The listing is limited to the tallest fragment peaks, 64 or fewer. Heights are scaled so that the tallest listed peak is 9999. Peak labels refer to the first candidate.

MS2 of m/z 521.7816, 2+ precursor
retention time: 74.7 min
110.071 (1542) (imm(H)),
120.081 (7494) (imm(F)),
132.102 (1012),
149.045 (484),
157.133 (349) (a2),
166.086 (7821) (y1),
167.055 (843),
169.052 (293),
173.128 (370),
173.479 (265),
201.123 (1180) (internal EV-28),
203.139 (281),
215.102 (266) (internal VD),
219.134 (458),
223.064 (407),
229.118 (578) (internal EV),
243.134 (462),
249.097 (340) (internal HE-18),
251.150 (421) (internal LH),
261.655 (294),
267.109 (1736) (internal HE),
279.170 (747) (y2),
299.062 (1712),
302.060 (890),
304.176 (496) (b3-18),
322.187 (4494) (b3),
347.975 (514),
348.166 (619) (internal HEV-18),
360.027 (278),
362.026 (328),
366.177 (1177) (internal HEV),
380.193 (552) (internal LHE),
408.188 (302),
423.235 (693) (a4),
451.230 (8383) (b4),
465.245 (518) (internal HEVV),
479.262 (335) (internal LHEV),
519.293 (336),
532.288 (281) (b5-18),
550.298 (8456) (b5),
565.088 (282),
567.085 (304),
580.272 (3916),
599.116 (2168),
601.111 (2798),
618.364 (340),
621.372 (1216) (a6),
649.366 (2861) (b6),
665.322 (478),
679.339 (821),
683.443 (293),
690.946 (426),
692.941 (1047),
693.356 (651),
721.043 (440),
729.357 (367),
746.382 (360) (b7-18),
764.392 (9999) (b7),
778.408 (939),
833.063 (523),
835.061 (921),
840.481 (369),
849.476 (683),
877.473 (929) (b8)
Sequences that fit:
#1 ALHEVVDLF (99%)
Modifications: none
Molecular formula: C49H75N11O14
Calculated monoisotopic mass: 1041.5495 Da
Precursor error: -0.8 ppm
Intensity explained: 70%
Backbone bonds with an ion: 6 of 8
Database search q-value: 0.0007
Taxon: Homo sapiens
Observed mass: 1041.549 Da

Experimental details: organism=Homo sapiens. Recorded for this sample: run type: fraction series; strain: SK-N-MC expressing HLA-A*02:01; material: cells; health: Ewing sarcoma; treatment: untreated; extract: HLA class I peptides (bb7.2 immunoprecipitation); fraction: 9. A protease was not used on the sample before the peptides were measured. Run on Orbitrap Fusion.